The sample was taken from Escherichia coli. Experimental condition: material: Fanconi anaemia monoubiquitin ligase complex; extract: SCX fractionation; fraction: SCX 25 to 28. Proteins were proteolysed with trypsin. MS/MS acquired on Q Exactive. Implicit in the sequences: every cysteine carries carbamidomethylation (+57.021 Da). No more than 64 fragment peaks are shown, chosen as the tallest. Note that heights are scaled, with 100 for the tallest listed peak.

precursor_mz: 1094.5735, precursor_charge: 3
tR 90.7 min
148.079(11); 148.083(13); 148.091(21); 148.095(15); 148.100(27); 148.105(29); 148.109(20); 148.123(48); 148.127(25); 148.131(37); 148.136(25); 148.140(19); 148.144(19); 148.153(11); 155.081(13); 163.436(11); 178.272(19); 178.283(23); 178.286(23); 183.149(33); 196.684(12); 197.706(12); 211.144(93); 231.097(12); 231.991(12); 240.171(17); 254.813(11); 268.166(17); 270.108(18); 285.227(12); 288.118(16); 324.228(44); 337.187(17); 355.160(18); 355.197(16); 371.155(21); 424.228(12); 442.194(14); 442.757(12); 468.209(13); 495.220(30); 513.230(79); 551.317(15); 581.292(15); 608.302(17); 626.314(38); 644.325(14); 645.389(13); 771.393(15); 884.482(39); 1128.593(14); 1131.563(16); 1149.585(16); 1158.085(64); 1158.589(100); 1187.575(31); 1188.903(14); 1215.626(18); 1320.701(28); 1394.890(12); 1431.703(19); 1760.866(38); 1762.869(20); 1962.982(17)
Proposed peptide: AATEGTIPLIPGISTVSELMLGMDYGLKEFK, probability 60%; alternatively anything else, probability 40%
Ions assigned: y21(2+) iso1 at 1158.589, b6-18 at 513.230, y21(2+) at 1158.085, internal IPL at 324.228, y7 at 884.482, b7-18 at 626.314, y15 at 1760.866, y10 at 1187.575, y12 at 1431.703, b4-18 at 355.160, internal TEG-18 at 270.108, internal IPG at 268.166, internal PGIS at 355.197, internal TEG at 288.118, y4 at 551.317, b7 at 644.325